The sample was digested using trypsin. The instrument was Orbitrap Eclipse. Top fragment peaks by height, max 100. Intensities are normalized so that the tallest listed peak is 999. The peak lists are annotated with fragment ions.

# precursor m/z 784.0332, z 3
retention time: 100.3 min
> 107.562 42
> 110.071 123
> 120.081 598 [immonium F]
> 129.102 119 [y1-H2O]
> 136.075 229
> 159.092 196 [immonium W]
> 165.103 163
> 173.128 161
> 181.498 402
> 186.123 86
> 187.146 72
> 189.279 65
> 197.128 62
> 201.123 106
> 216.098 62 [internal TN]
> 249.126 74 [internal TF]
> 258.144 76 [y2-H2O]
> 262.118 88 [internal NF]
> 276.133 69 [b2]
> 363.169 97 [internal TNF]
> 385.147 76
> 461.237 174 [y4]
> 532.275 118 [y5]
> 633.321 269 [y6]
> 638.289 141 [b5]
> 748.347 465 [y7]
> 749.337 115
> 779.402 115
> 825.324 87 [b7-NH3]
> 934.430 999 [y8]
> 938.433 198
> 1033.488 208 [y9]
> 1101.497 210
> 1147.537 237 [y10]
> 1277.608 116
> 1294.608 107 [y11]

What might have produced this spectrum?
FQTNFGM[+15.9949]ITFNVWDTAGQEK
P(correct): 0.99
Close rivals: none close

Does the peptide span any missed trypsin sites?
None present.

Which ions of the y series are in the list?
y4, y5, y6, y7, y8, y9, y10 and y11.

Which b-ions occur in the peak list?
b2 and b5.

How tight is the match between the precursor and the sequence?
The m/z calculates to 784.0318, so the error is +1.8 ppm.